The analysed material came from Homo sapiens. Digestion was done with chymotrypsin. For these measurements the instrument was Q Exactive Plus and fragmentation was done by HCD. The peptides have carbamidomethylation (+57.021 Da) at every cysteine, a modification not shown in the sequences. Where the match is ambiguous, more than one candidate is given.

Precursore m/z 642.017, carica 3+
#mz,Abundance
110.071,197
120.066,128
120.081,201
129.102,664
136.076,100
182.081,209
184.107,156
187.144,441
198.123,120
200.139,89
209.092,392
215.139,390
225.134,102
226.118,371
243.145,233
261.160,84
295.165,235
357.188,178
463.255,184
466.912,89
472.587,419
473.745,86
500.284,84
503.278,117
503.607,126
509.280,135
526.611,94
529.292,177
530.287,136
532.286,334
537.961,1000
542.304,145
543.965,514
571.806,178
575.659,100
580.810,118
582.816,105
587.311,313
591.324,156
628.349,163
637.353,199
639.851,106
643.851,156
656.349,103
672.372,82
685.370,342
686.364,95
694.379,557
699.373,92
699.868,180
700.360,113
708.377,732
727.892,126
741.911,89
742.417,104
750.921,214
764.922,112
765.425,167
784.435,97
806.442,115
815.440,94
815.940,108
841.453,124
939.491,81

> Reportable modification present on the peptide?
No.

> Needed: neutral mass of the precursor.
1923.029 Da, which is the difference m/z − 1.00728 multiplied by 3.

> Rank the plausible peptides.
NKNIGSNRPLSPHITIY
Est. probability: 99%
Other contenders: none

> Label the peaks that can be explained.
708.377  b13²⁺
226.118  b2-NH3
532.286  internal PLSPH
295.165  y2
243.145  b2
182.081  y1
110.071  imm(H)
463.255  y8-H2O²⁺
699.868  b13-NH3²⁺
357.188  b3
765.425  b14²⁺ iso1
628.349  y5-H2O
591.324  b11²⁺
509.280  b5-H2O
727.892  y13²⁺
841.453  y15²⁺
806.442  b15-H2O²⁺
764.922  b14²⁺
815.940  b15²⁺ iso1
639.851  b12²⁺
582.816  b11-NH3²⁺
225.134  b2-H2O
136.076  imm(Y)
784.435  y14²⁺
815.440  b15²⁺
699.373  y12²⁺

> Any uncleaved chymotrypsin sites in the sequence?
1 skipped, after L10.

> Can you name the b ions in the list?
b2, b3, b11, b12, b13, b14 and b15.

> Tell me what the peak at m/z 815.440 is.
Peak at m/z 815.440, assigned b15²⁺: the first 15 residues (NKNIGSNRPLSPHIT), charge 2+.

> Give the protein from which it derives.
Succinate dehydrogenase cytochrome b560 subunit, mitochondrial (SDHC, Q99643), residues 43 to 59.